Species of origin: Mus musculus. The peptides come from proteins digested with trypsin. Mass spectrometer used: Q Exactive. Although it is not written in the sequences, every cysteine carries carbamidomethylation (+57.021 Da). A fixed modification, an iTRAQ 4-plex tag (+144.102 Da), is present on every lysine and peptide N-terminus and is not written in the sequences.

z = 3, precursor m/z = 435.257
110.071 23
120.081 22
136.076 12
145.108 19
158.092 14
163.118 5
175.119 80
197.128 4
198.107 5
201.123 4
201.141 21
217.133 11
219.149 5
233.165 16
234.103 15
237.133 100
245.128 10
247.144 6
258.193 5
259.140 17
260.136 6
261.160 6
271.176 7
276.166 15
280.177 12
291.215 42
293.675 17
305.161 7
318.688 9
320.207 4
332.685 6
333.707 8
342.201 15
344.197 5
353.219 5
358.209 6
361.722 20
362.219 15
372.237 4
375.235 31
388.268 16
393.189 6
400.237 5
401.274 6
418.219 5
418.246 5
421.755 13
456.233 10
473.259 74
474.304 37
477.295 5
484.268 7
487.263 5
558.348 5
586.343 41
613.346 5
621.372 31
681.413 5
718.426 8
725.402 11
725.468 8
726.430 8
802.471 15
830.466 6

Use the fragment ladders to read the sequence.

The uncharged mass of the precursor at m/z 435.257 (3+) is 1302.749 Da.

y ladder from the C-terminus, baseline water + proton = 19.018:
y1 175.119: +156.101 = R
y2 276.166: +101.047 = T
y3 375.235: +99.069 = V
y4 474.304: +99.069 = V
y5 621.372: +147.068 = F
y6 718.426: +97.054 = P
From the last y ion to the whole peptide (MH+): 585.33 = residues not identified by this step

b series from the N-terminal end, starting value H+ (1.007):
b? 473.259: +472.252 = residues not identified by this step
b? 586.343: +113.084 = L/I
b? 830.466: +244.123 = perhaps F + P, or L/I + M (order unknown)

Combined: [472.252 Da]LPFVVTR. These steps give only the mass of each gap. Each L may be isoleucine.

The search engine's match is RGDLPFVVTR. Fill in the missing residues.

The gap of 472.252 is [iTRAQ4plex]-RGD, calculated 472.252.
Total: 1302.753 Da calculated, 1302.749 Da from the precursor.

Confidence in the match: 99%
Peak labels:
* 175.119 = y_1
* 276.166 = y_2
* 375.235 = y_3
* 474.304 = y_4
* 621.372 = y_5
* 718.426 = y_6
* 473.259 = b_3
* 237.133 = b_3^2+
* 586.343 = b_4
* 293.675 = b_4^2+
* 342.201 = b_5^2+
* 830.466 = b_6
* 158.092 = y_1-17
* 259.140 = y_2-17
* 358.209 = y_3-17
* 456.233 = b_3-17
* 558.348 = a_4
* 802.471 = a_6
* 201.123 = int VT
* 217.133 = int PF-28
* 219.149 = int FV-28
* 245.128 = int PF
* 247.144 = int FV
* 344.197 = int PFV
* 120.081 = immonium F
* 145.108 = intact tag